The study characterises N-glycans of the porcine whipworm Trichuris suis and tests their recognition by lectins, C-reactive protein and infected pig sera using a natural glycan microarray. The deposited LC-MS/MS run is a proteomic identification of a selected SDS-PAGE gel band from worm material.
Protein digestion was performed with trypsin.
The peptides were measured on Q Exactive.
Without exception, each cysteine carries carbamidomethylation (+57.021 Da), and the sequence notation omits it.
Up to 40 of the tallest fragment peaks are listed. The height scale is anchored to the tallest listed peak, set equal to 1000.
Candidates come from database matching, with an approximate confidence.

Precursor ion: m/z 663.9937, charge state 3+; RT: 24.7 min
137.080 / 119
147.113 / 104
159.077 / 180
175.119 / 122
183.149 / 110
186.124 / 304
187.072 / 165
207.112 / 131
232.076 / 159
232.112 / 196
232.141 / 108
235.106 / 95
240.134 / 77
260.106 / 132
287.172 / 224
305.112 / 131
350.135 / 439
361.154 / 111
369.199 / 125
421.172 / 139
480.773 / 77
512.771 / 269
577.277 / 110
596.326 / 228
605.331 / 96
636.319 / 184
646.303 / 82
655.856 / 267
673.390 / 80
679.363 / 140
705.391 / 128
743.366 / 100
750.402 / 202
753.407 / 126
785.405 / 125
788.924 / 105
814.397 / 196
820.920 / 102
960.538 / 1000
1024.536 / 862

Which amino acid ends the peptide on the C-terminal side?
Arginine, R.

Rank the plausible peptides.
DAYACVTGKPIAM(ox)GGIHGR
Conf.: 0.99

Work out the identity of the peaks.
159.08 a2; 175.12 y1; 186.12 GK internal; 187.07 b2; 207.11 AY-CO internal; 232.08 AC internal; 232.11 CV-CO internal; 232.14 y2; 235.11 AY internal; 260.11 CV internal; 287.17 TGK internal; 350.14 b3; 361.15 CVT internal; 369.20 y3; 421.17 b4; 480.77 y10-CH4SO++; 512.77 y10++; 596.33 y6; 605.33 y12++; 655.86 y13++; 673.39 y14-CH4SO++; 679.36 y7-CH4SO; 705.39 y14++; 743.37 y7; 750.40 y8-CH4SO; 753.41 y15-CH4SO++; 785.41 y15++; 788.92 y16-CH4SO++; 814.40 y8; 820.92 y16++; 960.54 y10-CH4SO; 1024.54 y10

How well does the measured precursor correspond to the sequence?
Theory gives m/z 663.9926; the error is then +1.6 ppm.